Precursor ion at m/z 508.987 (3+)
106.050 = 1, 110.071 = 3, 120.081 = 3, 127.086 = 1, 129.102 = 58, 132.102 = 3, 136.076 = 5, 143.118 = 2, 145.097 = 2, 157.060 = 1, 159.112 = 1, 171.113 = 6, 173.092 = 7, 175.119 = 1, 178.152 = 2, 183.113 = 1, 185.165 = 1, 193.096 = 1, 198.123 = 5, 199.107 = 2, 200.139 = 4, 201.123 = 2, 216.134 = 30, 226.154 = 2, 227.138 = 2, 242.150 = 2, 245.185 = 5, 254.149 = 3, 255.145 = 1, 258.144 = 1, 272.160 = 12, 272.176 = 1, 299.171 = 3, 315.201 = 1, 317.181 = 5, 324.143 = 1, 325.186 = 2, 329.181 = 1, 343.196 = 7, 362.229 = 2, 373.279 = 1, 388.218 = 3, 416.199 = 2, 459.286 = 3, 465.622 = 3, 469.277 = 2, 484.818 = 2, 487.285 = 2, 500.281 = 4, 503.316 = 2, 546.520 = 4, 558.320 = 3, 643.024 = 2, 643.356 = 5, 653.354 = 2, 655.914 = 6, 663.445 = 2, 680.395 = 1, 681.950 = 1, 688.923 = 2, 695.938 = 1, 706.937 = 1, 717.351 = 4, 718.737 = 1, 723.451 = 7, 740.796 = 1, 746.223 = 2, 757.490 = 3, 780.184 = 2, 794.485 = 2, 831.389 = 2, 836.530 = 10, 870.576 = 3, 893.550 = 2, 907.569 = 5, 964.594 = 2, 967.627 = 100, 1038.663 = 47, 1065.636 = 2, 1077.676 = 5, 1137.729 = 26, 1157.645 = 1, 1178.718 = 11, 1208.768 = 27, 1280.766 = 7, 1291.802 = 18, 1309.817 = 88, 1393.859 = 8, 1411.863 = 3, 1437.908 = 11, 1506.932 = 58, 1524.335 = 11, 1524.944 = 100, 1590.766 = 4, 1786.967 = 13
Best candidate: SKTAVAPIERVKLL
Probability: 99%
Close rivals: nothing close
Modifications: none
Theoretical neutral mass: 1523.9399 Da
Share of listed intensity explained: 66%
Bond coverage: 11 of 13
Fragment assignments: 132.102 y1, 143.118 int. AV-CO, 145.097 int. TA-CO, 171.113 int. AV, 173.092 int. TA, 198.123 b2-H2O, 199.107 b2-NH3, 216.134 b2, 242.150 int. AVA, 245.185 y2, 254.149 int. TAV-H2O, 272.160 int. TAV, 299.171 b3-H2O, 317.181 b3, 343.196 int. TAVA, 373.279 y3, 388.218 b4, 469.277 b5-H2O, 487.285 b5, 558.320 b6, 723.451 int. PIERVK, 757.490 y6, 870.576 y7, 967.627 y8, 1038.663 y9, 1137.729 y10, 1208.768 y11, 1280.766 b12, 1291.802 y12-H2O, 1309.817 y12, 1393.859 b13, 1437.908 y13, 1524.944 prec

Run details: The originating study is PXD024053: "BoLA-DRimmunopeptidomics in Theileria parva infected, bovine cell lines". Sample from Bos taurus. Which protease was used? None; the peptides were measured undigested.